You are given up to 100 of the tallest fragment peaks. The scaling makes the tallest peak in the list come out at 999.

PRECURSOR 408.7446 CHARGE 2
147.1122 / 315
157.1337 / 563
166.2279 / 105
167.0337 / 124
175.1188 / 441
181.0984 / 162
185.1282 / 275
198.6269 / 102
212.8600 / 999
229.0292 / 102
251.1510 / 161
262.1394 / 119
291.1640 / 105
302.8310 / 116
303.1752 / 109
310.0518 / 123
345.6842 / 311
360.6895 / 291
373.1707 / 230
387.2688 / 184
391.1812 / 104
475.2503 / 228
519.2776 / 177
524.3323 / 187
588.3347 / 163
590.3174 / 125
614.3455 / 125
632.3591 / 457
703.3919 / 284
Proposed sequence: LALKEDK
Conf.: firm
PTMs: none; Molecular formula: C36H65N9O12; Calculated mass: 815.4753 Da; Mass error: -0.8 ppm; Share of listed intensity explained: 39%; Backbone bonds with an ion: 6 of 6; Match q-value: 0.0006; Source protein: Myb-binding protein 1A (MYBBP1A, Q9BQG0); Location: 274-280; Residues the ladder does not order: none
Fragment ions: 147.11 is y1 | 262.14 is y2 | 391.18 is y3 | 519.28 is y4 | 632.36 is y5 | 703.39 is y6 | 185.13 is b2 | 373.17 is y3-H2O | 614.35 is y5-H2O | 157.13 is a2

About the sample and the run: Sample origin: Homo sapiens. Digestion was done with trypsin. Instrument: Q Exactive HF; fragmentation: HCD.